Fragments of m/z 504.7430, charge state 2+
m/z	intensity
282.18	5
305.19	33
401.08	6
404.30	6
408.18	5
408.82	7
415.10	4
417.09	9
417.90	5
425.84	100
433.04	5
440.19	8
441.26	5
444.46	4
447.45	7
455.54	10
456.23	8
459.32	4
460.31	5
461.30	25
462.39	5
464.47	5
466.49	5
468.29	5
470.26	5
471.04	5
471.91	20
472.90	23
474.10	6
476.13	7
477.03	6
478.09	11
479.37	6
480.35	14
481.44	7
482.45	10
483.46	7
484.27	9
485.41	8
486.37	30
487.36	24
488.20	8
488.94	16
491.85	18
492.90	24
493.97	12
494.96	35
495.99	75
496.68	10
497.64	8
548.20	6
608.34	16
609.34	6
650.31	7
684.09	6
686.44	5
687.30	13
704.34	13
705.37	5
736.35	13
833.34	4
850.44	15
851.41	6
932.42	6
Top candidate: SANQM[Oxidation]GVSAK
ID confidence: very strong, 99%
Modified residues: oxidation on M5
Chemical formula: C39H69N13O16S
Share of listed intensity explained: 42%
Residues whose order the peaks leave open: S1-A2, S8-K10
Annotated peaks: 425.84 y8(2+), 495.99 parent-H2O(2+), 305.19 y3, 461.30 y5, 608.34 y6, 850.44 y8, 704.34 b7, 687.30 b7-NH3, 736.35 y7, 404.30 y4, 548.20 b5, 851.41 y8+i, 609.34 y6+i, 705.37 b7+i, 462.39 y5+i

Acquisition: The analysed material came from Homo sapiens. Proteins were cut into peptides with trypsin. Precursors were fragmented using CID; instrument: LTQ Orbitrap Velos. The fragment scans are low resolution (about ±0.5 m/z).